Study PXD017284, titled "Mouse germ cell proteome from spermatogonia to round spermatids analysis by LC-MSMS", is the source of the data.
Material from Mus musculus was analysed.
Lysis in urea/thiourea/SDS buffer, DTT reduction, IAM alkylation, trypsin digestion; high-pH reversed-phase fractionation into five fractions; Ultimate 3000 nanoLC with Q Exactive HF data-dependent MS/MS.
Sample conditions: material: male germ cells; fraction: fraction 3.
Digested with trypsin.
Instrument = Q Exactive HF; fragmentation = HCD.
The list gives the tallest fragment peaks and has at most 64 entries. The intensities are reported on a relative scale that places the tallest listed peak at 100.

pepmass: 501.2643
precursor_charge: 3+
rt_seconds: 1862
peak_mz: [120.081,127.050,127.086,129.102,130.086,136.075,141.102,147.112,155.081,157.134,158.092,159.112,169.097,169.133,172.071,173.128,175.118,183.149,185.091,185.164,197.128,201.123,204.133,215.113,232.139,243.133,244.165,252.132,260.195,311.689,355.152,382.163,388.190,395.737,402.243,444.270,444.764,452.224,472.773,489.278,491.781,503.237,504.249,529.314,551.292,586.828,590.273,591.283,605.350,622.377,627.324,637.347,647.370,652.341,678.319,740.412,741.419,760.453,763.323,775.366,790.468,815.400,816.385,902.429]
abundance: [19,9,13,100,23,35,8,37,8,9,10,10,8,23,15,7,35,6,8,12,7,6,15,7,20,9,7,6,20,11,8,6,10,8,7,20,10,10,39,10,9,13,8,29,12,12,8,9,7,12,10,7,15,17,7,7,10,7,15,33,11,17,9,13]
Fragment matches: [(175.118, "y1 +R"), (622.377, "y5"), (311.689, "y5^2+"), (790.468, "y7 +PA"), (395.737, "y7^2+"), (472.773, "y9^2+ +GP"), (529.314, "y10^2+ +L"), (586.828, "y11^2+ +D"), (637.347, "y12^2+ +T"), (172.071, "b3 +GGG"), (158.092, "y1-NH3"), (605.350, "y5-NH3"), (252.132, "int GPP")]
Candidates:
1) GGGGTDLGPPAPPRPR [0.99]
Mass error: -5.8 ppm | Bonds covered: 8 of 15 | Protein: 7SK snRNA methylphosphate capping enzyme (Mepce, Q8K3A9) | Residues: 92-107 | Taxon: Mus musculus | Observed mass: 1500.771 Da | Residues whose order the peaks leave open: G8-P9, P10-A11, P12-P15